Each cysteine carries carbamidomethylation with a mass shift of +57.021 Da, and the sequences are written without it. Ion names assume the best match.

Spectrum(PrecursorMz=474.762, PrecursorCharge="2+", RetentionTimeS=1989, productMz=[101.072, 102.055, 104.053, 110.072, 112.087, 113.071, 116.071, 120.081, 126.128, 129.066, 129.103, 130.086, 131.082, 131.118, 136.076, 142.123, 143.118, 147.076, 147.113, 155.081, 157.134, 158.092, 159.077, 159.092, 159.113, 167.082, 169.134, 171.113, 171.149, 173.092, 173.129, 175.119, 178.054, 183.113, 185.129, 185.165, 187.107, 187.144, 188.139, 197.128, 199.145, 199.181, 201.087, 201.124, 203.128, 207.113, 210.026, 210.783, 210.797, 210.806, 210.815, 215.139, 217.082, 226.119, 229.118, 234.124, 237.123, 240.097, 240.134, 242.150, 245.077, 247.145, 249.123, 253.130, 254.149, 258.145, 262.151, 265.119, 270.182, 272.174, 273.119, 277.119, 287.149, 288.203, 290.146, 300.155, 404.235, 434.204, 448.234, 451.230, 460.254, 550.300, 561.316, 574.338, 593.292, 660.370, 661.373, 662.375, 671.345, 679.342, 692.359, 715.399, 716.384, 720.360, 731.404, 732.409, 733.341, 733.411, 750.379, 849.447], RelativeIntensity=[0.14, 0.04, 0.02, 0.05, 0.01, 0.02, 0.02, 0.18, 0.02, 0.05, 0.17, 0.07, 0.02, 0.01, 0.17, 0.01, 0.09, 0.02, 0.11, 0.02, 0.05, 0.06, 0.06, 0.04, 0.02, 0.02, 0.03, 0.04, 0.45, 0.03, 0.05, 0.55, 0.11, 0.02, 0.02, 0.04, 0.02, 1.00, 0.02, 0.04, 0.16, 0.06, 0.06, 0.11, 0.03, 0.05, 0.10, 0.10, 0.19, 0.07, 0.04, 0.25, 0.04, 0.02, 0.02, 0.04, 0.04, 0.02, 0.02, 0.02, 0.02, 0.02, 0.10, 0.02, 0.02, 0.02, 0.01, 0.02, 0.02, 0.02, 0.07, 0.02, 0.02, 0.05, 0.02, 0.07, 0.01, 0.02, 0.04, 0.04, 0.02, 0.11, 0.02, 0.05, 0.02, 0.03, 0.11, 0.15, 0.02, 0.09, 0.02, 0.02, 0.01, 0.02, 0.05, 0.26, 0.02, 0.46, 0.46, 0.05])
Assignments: [(175.119, "y1"), (451.230, "y3"), (550.300, "y4"), (679.342, "y5"), (750.379, "y6"), (849.447, "y7"), (199.145, "b2"), (270.182, "b3"), (158.092, "y1-NH3"), (434.204, "y3-NH3"), (171.149, "a2"), (300.155, "VAE internal"), (102.055, "imm E"), (112.087, "imm R-NH3"), (120.081, "imm F")]
Sequence: VVAEVFER (0.99)
Modifications: none; Chemical formula: C43H69N11O13; Calculated monoisotopic mass: 947.5076 Da; Intensity explained: 29%; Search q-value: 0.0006; Measured neutral mass: 947.509 Da; Order not fixed by the main ion series: F6-E7

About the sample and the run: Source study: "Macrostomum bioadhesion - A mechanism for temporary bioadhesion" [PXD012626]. In terms of species, the sample is from Macrostomum lignano. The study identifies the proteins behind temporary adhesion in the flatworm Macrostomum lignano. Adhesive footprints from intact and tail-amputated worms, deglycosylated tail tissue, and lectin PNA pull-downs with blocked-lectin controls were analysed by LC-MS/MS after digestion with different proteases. The sample: strain: DV1; material: tail tissue; extract: deglycosylated. The enzyme used for digestion was trypsin. Peptides were fragmented with HCD and the spectra were recorded on Q Exactive.